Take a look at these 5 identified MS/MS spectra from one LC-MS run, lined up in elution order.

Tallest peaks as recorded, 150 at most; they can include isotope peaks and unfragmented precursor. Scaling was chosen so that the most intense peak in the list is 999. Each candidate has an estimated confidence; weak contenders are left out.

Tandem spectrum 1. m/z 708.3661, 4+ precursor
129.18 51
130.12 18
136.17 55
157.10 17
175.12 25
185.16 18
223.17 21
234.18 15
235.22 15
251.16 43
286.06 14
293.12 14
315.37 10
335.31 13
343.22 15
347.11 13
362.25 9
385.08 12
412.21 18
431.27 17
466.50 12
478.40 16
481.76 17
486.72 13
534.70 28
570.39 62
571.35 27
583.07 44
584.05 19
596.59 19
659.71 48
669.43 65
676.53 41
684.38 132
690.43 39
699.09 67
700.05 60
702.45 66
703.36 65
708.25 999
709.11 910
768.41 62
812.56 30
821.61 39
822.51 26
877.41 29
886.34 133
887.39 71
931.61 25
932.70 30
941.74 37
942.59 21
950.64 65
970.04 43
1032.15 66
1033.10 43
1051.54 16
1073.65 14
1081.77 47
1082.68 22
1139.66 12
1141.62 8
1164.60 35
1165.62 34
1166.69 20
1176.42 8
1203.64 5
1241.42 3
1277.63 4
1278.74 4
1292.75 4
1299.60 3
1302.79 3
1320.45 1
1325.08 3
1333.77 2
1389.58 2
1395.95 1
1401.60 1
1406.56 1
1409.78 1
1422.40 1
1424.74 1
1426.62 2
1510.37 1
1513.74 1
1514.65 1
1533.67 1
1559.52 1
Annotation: 347.11 y3 +EAK, 1139.66 y10, 821.61 y14(2+), 886.34 y15(2+) +E, 950.64 y16(2+) +E, 1032.15 y17(2+) +Y, 1081.77 y18(2+) +V, 343.22 b3 +KTL, 570.39 b5 +QV, 286.06 b5(2+), 669.43 b6 +V, 335.31 b6(2+), 768.41 b7 +V, 385.08 b7(2+), 931.61 b8 +Y, 466.50 b8(2+), 659.71 b11(2+) +EEE, 129.18 y1-18, 812.56 y14-18(2+), 315.37 a3, 136.17 imm. Y, 571.35 b5 13C
Hits:
1) KTLQVVVYEEEEEDGTLKQHKEAK (prob. 90%)
Order not fixed by the main ion series: K1-L3, Q4-V5, E12-D14, G15-K21, E22-K24

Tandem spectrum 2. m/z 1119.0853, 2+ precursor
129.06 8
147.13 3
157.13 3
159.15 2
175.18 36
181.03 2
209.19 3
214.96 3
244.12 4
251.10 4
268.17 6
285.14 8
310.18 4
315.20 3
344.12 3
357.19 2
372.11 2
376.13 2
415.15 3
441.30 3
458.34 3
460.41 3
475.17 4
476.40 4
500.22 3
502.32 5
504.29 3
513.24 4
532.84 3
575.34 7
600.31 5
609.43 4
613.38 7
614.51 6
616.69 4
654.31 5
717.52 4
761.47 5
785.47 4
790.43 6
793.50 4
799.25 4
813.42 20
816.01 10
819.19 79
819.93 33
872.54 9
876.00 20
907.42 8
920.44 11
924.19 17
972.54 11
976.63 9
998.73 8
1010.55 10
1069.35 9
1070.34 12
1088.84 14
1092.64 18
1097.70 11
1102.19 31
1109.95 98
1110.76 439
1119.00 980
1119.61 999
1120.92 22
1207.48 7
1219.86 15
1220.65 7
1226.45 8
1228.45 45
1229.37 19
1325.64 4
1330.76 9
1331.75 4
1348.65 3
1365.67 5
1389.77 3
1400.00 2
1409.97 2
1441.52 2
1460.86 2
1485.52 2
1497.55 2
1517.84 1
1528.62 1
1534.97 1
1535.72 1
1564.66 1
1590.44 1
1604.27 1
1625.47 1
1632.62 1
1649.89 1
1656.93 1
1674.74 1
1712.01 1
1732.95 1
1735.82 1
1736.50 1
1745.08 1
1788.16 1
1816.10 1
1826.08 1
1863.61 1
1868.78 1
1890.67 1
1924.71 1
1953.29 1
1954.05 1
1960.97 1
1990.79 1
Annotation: 175.18 y1 +R, 872.54 y7, 1088.84 y9 +SE, 1330.76 y11 +EL, 813.42 y14-18(2+), 1219.86 b11-17, 1109.95 precursor-18(2+), 1331.75 y11 13C
Hits:
1) QRHATALEELSEQLEQAKR (prob. 90%)
Species: Mus musculus
Order not fixed by the main ion series: Q1-E8, E9-L10, S11-E12, Q13-K18

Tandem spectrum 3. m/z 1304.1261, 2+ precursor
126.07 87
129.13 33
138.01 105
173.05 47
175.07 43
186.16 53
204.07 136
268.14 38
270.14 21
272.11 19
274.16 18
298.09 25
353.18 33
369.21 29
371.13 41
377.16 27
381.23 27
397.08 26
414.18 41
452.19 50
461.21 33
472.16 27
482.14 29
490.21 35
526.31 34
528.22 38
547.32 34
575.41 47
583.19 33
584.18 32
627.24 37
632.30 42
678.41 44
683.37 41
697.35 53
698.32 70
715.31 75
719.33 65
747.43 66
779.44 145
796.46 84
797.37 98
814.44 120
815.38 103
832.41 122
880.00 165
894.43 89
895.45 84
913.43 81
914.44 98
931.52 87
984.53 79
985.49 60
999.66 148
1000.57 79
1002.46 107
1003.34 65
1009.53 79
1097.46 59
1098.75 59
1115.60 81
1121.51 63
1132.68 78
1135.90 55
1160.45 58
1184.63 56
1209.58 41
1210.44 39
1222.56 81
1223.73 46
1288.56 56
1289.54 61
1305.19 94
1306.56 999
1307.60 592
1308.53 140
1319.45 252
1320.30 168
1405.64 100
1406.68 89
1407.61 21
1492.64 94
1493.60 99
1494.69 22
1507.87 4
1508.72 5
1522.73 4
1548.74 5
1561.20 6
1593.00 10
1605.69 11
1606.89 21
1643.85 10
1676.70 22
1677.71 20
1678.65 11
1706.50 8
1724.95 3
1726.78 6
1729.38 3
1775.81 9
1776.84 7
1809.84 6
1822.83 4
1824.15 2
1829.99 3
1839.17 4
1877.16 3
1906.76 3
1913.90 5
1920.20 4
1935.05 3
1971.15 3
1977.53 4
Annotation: 461.21 y4, 575.41 y5 +N, 678.41 y6 +C, 779.44 y7 +T, 894.43 y8 +D, 1009.53 y9 +D, 1209.58 y11 +AE, 1306.56 y12 +P, 1405.64 y13 +V, 1492.64 y14 +S, 1676.70 y16 +AL, 632.30 b6, 719.33 b7 +S, 832.41 b8 +L, 931.52 b9 +V, 1002.46 b10 +A, 1115.60 b11 +L, 129.13 y1-18, 1121.51 y10-17, 1288.56 y12-18, 1289.54 y12-17, 270.14 b3-18, 371.13 b4-18, 814.44 b8-18, 913.43 b9-18, 914.44 b9-17, 984.53 b10-18, 1097.46 b11-18, 1184.63 b12-18, 490.21 a5, 1003.34 b10 13C, 1210.44 y11 13C, 1307.60 y12 13C, 1406.68 y13 13C, 1493.60 y14 13C, 1677.71 y16 13C
Hits:
1) VSTTENSLVALSVPAEDDTCNSQVK (prob. 99%)
Species: Mus musculus
Order not fixed by the main ion series: V1-N6, A15-E16, S22-K25

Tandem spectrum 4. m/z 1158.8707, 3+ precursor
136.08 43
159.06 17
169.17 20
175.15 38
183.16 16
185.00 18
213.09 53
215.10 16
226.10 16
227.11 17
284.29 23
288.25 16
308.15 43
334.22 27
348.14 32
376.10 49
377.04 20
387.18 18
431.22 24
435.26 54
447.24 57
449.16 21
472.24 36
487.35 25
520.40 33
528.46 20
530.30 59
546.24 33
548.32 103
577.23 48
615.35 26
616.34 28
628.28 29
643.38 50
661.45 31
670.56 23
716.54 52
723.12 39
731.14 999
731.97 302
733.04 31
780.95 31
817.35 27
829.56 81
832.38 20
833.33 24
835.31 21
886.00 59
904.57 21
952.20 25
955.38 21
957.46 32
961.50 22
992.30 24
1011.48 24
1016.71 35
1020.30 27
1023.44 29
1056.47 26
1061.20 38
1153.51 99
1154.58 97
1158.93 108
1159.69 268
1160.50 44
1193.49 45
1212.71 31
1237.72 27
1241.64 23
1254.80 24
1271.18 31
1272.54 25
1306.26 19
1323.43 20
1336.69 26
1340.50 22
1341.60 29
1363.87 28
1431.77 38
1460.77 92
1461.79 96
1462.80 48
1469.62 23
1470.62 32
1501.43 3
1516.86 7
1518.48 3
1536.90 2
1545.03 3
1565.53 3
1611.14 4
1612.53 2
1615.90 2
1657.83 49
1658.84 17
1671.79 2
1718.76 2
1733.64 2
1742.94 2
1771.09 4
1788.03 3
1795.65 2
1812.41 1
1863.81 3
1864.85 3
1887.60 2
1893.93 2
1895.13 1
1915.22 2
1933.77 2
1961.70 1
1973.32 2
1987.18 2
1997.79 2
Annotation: 175.15 y1 +R, 213.09 y3(2+) +HI, 957.46 y8, 1153.51 y10 +PV, 1363.87 y12 +PL, 1460.77 y13 +P, 731.14 y13(2+), 817.35 b9, 904.57 b10 +S, 1193.49 b13 +DCA, 1340.50 b14 +F, 1469.62 b15 +E, 1461.79 b29(2+), 472.24 a6, 136.08 imm. Y
Hits:
1) SGQGGISTESDCAFEPDYAVPPLPVSEGMQHIR (prob. 99%)
Species: Mus musculus
Order not fixed by the main ion series: S1-E9, D11-A13, P16-V20, P22-L23, P24-V25, S26-M29, H31-I32

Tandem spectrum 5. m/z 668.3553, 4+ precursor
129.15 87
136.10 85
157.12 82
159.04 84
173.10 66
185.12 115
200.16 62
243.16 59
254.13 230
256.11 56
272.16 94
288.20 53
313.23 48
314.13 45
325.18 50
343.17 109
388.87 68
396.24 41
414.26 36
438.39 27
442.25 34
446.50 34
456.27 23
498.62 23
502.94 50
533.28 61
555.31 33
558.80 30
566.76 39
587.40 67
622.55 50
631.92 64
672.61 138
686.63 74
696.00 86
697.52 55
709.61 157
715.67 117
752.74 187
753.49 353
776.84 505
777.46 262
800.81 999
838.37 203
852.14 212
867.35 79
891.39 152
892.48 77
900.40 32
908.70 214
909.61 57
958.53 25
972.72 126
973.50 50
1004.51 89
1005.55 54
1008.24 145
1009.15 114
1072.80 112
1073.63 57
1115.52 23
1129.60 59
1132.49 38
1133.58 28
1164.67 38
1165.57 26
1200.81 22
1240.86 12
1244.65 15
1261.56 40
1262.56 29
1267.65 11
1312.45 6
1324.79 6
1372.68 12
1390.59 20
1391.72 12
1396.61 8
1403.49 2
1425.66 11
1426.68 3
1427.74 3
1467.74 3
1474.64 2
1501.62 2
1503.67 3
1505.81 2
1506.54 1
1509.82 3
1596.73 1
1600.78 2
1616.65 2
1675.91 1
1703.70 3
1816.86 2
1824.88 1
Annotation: 533.28 y4, 388.87 y6(2+) +NE, 891.39 y7 +D, 1004.51 y8 +L, 502.94 y8(2+), 1132.49 y9 +Q, 566.76 y9(2+), 1261.56 y10 +E, 1390.59 y11 +E, 696.00 y11(2+), 752.74 y12(2+) +L, 852.14 y14(2+) +AQ, 908.70 y15(2+) +I, 972.72 y16(2+) +K, 1008.24 y17(2+) +A, 672.61 y17(3+), 1072.80 y18(2+) +E, 715.67 y18(3+), 753.49 y19(3+) +L, 1164.67 y20(2+) +A, 776.84 y20(3+), 800.81 y21(3+) +A, 159.04 b2 +AS, 272.16 b3 +I, 343.17 b4 +A, 157.12 y1-18, 1115.52 y9-17, 254.13 b3-18, 325.18 b4-18, 396.24 b5-18, 838.37 y22(3+) or b9-17, 892.48 y7 13C, 1005.55 y8 13C, 1133.58 y9 13C, 1262.56 y10 13C, 1391.72 y11 13C
Hits:
1) ASIAALEAKIAQLEEQLDNETKER (prob. 99%)
Species: Mus musculus
Order not fixed by the main ion series: A1-S2, A11-Q12, N19-E20, T21-R24

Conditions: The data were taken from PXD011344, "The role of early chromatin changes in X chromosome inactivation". This sample is of Mus musculus origin. Experimental condition: strain: TX1072 female embryonic stem cell line or derived clone; material: embryonic stem cell nuclear extract; extract: anti-FLAG immunoprecipitation, on-bead digest. The protease here was trypsin. Instrument: Orbitrap Fusion (fragmentation by HCD). Fragment m/z values are accurate only to about 0.5.